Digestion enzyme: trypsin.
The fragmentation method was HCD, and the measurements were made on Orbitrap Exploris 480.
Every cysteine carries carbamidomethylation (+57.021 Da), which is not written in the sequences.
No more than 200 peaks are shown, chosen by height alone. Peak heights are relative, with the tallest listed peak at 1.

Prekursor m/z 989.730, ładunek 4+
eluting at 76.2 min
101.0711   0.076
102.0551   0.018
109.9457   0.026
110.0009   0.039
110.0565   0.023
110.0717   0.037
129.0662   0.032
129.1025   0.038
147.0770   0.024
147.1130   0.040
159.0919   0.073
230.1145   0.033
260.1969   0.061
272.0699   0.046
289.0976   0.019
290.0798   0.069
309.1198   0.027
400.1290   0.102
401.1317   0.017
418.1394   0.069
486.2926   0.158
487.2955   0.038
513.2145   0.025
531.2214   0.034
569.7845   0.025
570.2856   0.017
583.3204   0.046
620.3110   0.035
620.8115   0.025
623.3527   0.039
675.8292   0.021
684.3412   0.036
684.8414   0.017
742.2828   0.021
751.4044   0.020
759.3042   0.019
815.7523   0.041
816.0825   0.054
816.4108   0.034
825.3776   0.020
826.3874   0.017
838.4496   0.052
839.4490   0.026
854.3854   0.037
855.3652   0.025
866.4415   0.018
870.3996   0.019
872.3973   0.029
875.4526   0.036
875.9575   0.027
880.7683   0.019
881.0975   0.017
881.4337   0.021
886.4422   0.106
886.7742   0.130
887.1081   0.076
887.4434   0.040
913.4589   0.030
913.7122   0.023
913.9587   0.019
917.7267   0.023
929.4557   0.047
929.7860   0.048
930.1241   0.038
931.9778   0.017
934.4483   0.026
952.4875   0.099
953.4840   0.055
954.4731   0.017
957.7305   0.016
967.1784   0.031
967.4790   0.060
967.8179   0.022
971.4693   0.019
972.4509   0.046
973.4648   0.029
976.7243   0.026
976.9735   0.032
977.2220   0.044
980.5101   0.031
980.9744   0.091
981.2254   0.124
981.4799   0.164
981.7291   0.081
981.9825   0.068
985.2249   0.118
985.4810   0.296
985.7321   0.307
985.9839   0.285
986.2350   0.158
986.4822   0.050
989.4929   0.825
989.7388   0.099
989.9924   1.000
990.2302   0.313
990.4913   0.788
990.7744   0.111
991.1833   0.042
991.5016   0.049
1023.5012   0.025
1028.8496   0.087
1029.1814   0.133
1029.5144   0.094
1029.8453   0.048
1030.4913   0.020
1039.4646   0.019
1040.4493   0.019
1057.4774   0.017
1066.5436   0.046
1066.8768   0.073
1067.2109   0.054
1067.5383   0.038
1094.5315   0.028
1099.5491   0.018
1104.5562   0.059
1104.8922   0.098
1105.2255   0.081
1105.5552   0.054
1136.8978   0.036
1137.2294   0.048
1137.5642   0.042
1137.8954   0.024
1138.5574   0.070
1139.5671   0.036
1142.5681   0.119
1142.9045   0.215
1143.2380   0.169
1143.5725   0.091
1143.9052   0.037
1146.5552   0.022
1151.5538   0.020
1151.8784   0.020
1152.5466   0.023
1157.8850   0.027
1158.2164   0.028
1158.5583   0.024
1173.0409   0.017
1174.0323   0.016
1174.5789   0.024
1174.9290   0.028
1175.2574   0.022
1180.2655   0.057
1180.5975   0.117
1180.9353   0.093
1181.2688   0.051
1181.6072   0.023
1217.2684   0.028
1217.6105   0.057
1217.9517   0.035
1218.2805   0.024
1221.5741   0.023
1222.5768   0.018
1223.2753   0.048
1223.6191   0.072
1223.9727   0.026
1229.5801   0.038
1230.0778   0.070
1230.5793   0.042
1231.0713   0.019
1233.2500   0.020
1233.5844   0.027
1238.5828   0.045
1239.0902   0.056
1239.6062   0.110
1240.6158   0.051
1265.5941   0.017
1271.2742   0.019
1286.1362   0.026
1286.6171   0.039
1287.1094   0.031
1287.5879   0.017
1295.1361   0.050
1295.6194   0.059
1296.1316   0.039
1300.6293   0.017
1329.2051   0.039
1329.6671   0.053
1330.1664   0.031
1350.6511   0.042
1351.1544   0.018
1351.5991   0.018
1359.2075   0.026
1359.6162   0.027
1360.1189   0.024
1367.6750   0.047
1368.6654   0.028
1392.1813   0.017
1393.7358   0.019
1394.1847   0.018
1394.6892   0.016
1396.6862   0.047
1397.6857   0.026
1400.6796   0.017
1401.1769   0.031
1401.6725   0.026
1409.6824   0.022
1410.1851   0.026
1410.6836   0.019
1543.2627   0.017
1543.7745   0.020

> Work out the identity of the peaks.
y1 +K	147.1130
y2 +L	260.1969
y4 +PE	486.2926
y5 +H	623.3527
y6 +Q	751.4044
y7 +S	838.4496
y8 +N	952.4875
y9 +W	1138.5574
y9 2+	569.7845
y10 +T	1239.6062
y10 2+	620.3110
y11 +Q	1367.6750
y11 2+	684.3412
y21 3+	815.7523
y23 3+ +PD	886.4422
y24 3+ +E	929.4557
y27 3+ +NAL	1028.8496
y28 3+ +L	1066.5436
y29 3+ +N	1104.5562
y30 3+ +N	1142.5681
y31 3+ +L	1180.2655
b2 +EC	290.0798
b3 +Q	418.1394
b4 +L	531.2214
b6 +NN	759.3042
b7 +L	872.3973
b9 +NA	1057.4774
b22 2+	1238.5828
b23 2+ +I	1295.1361
b25 2+ +QT	1409.6824
y1-H2O	129.1025
y11-NH3	1350.6511
y11-NH3 2+	675.8292
b2-H2O	272.0699
b3-H2O	400.1290
b4-H2O	513.2145
b6-NH3	742.2828
b7-H2O	854.3854
b7-NH3	855.3652
b9-H2O	1039.4646
b9-NH3	1040.4493
b10-H2O	1152.5466
b21-H2O 2+	1173.0409
b22-H2O 2+	1229.5801
b22-NH3 2+	1230.0778
b23-H2O 2+	1286.1362
b23-NH3 2+	1286.6171
b25-H2O 2+	1400.6796
a1	102.0551
parent-H2O 4+	985.2249
parent-NH3 4+	985.4810
parent 4+	989.7388
QT internal	230.1145
CQ internal	289.0976
Q immonium	101.0711
H immonium	110.0717
W immonium	159.0919
b3-H2O 13C	401.1317
y4 13C	487.2955
y9 2+ 13C	570.2856
y10 2+ 13C	620.8115
y11 2+ 13C	684.8414
y21 3+ 13C	816.0825
y21 3+ 13C2	816.4108
y7 13C	839.4490
y23 3+ 13C	886.7742
y23 3+ 13C2	887.1081
y23 3+ 13C3	887.4434
y24 3+ 13C	929.7860
y24 3+ 13C2	930.1241
y8 13C	953.4840
parent-NH3 4+ 13C	985.7321
parent-NH3 4+ 13C2	985.9839
parent-NH3 4+ 13C3	986.2350
y27 3+ 13C	1029.1814
y27 3+ 13C2	1029.5144
y27 3+ 13C3	1029.8453
y28 3+ 13C	1066.8768
y28 3+ 13C2	1067.2109
y28 3+ 13C3	1067.5383
y29 3+ 13C	1104.8922
y29 3+ 13C2	1105.2255
y29 3+ 13C3	1105.5552
y9 13C	1139.5671
y30 3+ 13C	1142.9045
y30 3+ 13C2	1143.2380
y30 3+ 13C3	1143.5725
y31 3+ 13C	1180.5975
y31 3+ 13C2	1180.9353
y31 3+ 13C3	1181.2688
b22-NH3 2+ 13C	1230.5793
b22-NH3 2+ 13C2	1231.0713
b22 2+ 13C	1239.0902
y10 13C	1240.6158
b23-NH3 2+ 13C	1287.1094
b25-H2O 2+ 13C	1401.1769
b25-H2O 2+ 13C2	1401.6725
b25 2+ 13C	1410.1851
b25 2+ 13C2	1410.6836

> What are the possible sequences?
{"ECQLNNLNALEPDHRVESEGGLIQTWNSQHPELK": "99%"}